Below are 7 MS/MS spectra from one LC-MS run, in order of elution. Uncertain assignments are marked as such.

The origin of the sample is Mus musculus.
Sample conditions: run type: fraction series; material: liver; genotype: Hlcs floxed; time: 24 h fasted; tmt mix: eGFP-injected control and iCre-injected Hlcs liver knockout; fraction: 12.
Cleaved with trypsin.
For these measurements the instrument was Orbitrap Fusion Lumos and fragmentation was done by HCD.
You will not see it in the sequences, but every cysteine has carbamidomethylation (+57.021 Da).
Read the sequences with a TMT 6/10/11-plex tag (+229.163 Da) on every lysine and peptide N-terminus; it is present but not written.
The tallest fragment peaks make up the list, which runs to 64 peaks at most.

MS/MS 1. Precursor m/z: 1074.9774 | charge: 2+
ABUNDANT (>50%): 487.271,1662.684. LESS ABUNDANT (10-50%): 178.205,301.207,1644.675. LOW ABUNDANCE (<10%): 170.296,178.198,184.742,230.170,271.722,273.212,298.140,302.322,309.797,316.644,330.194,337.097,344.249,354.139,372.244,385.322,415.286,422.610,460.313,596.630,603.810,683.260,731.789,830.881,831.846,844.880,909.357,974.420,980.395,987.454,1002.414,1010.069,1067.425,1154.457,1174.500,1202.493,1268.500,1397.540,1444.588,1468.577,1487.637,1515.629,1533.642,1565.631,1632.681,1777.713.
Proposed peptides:
1) AADPPAENSSAPEAEQGGAE plus a sodium ion in place of a proton (+21.982 Da), site not determined (highly likely, 90%)
Protein match: Y-box-binding protein 1 (Ybx1, P62960)
Fragment matches:
230.17  tag ion
273.21  a1
298.14  internal-PAE
301.21  b1
344.25  a2
372.24  b2
487.27  b3
683.26  y7
909.36  y9
980.40  y10
1067.43  y11
1154.46  y12
1268.50  y13
1397.54  y14
1468.58  y15
1565.63  y16
1644.68  y17-H2O
1662.68  y17
1777.71  y18

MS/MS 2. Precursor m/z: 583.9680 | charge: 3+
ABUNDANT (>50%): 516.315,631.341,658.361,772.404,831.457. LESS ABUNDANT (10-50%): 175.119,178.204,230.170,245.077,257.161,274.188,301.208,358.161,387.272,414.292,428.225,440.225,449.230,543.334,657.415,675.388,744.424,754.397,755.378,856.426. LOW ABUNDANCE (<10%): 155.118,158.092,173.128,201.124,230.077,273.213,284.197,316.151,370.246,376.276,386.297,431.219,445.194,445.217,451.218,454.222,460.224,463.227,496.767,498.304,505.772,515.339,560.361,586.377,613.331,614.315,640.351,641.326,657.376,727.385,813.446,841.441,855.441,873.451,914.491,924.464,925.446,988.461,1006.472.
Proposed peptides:
1) ALEN[Deamidated]NM[Oxidation]SLDEIVR (more likely than not, 80%)
2) ALENN[Deamidated]M[Oxidation]SLDEIVR (less likely, 15%)
Protein match: Carbamoyl-phosphate synthase [ammonia], mitochondrial (Cps1, Q8C196)
Fragment matches under the best match:
158.09  y1-NH3
173.13  internal-SL-CO
175.12  y1
201.12  internal-SL
230.08  internal-N[Deamidated]N
230.17  tag ion
245.08  internal-EN[Deamidated]
257.16  y2-NH3
273.21  a1
274.19  y2
301.21  b1
316.15  internal-SLD
358.16  internal-LEN[Deamidated]
370.25  y3-NH3
386.30  a2
387.27  y3
414.29  b2
445.19  internal-SLDE
498.30  y4-H2O
515.34  a3
516.32  y4
543.33  b3
613.33  y5-H2O
614.32  y5-NH3
631.34  y5
640.35  b4-H2O
658.36  b4
744.42  y6
754.40  b5-H2O
755.38  b5-NH3
772.40  b5
813.45  y7-H2O
831.46  y7
855.44  b6-CH4SO
914.49  y8-CH4SO
988.46  b7-H2O
1006.47  b7

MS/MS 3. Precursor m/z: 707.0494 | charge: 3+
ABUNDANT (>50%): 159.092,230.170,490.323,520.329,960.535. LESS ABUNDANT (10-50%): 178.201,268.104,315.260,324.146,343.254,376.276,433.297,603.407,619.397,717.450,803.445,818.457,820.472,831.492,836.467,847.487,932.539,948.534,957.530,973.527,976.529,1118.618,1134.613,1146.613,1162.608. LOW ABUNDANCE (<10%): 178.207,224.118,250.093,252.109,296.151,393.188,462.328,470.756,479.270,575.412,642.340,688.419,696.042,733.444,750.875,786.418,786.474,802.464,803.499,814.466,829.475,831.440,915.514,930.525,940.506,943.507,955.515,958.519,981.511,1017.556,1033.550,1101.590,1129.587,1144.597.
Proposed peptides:
1) IFINNEW[Oxidation]HNSVSGK (more likely than not, 70%)
2) other (less likely, 30%)
Fragment matches:
159.09  Imm-W
230.17  tag ion
252.11  internal-HN
315.26  a1
343.25  b1
376.28  y1
433.30  y2
462.33  a2
470.76  y7-NH3++
479.27  y7++
490.32  b2
520.33  y3
575.41  a3
603.41  b3
619.40  y4
688.42  y5-H2O
717.45  b4
750.88  b10++
802.46  y6-H2O
803.45  y6-NH3
803.50  a5
814.47  b5-NH3
820.47  y6
831.49  b5
932.54  a6
940.51  y7-NH3
943.51  b6-NH3
957.53  y7
960.54  b6
1134.61  a7
1144.60  b7-H2O
1162.61  b7

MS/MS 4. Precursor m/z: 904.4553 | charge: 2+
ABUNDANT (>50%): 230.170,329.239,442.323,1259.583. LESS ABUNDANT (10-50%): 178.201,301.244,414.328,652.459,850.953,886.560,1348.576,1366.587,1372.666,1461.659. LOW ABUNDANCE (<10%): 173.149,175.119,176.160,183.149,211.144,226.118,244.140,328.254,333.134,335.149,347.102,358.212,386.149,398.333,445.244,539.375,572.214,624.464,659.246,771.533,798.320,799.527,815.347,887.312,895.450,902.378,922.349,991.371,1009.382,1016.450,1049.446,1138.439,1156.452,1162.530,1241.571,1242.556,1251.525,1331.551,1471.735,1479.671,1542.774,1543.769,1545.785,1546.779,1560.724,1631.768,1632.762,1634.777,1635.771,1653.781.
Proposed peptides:
1) VIPLFSP[Oxidation]QCGECR (more likely than not, 70%)
2) other (less likely, 30%)
Fragment matches:
175.12  y1
183.15  internal-IP-CO
211.14  internal-IP
230.17  tag ion
301.24  a1
329.24  b1
335.15  y2
347.10  internal-CGE
358.21  internal-PLF
414.33  a2
442.32  b2
445.24  internal-PLFS
539.38  b3
624.46  a4
652.46  b4
771.53  a5
799.53  b5
886.56  b6
895.45  p-H2O++
922.35  y7
991.37  y8-H2O
1009.38  y8
1138.44  y9-H2O
1156.45  y9
1251.53  y10-H2O
1348.58  y11-H2O
1366.59  y11
1461.66  y12-H2O
1479.67  y12

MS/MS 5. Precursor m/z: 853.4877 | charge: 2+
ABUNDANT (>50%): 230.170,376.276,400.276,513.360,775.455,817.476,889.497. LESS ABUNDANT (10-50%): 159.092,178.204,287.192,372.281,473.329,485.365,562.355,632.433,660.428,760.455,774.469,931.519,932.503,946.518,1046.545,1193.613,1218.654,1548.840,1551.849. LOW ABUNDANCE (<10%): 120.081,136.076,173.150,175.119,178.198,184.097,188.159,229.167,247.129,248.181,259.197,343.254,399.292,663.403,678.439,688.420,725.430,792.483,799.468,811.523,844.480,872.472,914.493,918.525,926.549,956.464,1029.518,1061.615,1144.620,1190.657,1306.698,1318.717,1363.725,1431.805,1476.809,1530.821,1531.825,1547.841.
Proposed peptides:
1) GIIFNN[Deamidated]GPTWK (more likely than not, 80%)
2) GIIFN[Deamidated]NGPTWK (less likely, 15%)
Protein match: Cytochrome P450 2E1 (Cyp2e1, Q05421)
Fragment matches under the best match:
120.08  Imm-F
159.09  Imm-W
230.17  tag ion
259.20  a1
287.19  b1
372.28  a2
376.28  y1
400.28  b2
485.37  a3
513.36  b3
562.36  y2
632.43  a4
660.43  b4
663.40  y3
760.46  y4
774.47  b5
799.47  y5-H2O
817.48  y5
844.48  p-H2O++
872.47  b6-NH3
889.50  b6
914.49  y6-H2O
918.53  a7
932.50  y6
946.52  b7
1029.52  y7-NH3
1046.55  y7
1144.62  b9
1193.61  y8
1306.70  y9

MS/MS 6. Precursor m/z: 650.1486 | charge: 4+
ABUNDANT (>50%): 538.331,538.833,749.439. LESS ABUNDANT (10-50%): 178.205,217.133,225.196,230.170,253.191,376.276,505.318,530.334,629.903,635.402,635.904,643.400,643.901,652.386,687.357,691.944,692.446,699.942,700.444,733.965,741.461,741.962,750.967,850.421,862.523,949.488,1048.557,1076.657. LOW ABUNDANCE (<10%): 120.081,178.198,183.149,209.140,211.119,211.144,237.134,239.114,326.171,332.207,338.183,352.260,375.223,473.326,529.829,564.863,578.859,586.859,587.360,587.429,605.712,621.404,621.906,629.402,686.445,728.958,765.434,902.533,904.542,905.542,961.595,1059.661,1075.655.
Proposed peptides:
1) KFP[Oxidation]LDPLITHVLPFEK (less likely, 25%)
2) KFPLDP[Oxidation]LITHVLPFEK (less likely, 25%)
3) KFPLDPLITH[Oxidation]VLPFEK (less likely, 20%)
4) other (less likely, 30%)
Fragment matches under the best match:
120.08  Imm-F
230.17  tag ion
326.17  internal-LDP
338.18  internal-THV
375.22  y4++
376.28  y1
505.32  y2
538.33  b5++
538.83  b5++ 13C
586.86  b6++
587.36  b6++ 13C
587.43  b1
643.40  b7++
643.90  b7++ 13C
652.39  y3
699.94  b8++
700.44  b8++ 13C
741.46  b9-H2O++
749.44  y4
862.52  y5
961.60  y6
1075.66  b5
1076.66  b5 13C

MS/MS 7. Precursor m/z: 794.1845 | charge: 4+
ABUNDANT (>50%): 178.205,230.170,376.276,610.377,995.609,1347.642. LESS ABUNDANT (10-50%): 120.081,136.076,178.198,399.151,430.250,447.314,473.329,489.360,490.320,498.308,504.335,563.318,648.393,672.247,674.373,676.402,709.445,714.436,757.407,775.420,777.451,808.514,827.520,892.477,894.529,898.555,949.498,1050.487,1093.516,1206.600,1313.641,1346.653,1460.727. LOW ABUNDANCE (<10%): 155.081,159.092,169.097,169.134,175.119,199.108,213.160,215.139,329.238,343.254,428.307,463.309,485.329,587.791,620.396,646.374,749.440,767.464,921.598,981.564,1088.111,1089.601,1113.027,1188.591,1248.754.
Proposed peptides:
1) VVGYFVSGCDPTIMGIGPVPAIN[Ammonia-loss]GALK (more likely than not, 70%)
2) other (less likely, 30%)
Fragment matches:
120.08  Imm-F
136.08  Imm-Y
230.17  tag ion
329.24  b1
376.28  y1
428.31  b2
485.33  b3
489.36  y2
498.31  y8++
620.40  a4
648.39  b4
714.44  y5
777.45  b5-H2O
827.52  y6
894.53  b6
898.56  y7
981.56  b7
995.61  y8
1248.75  y11
1313.64  b10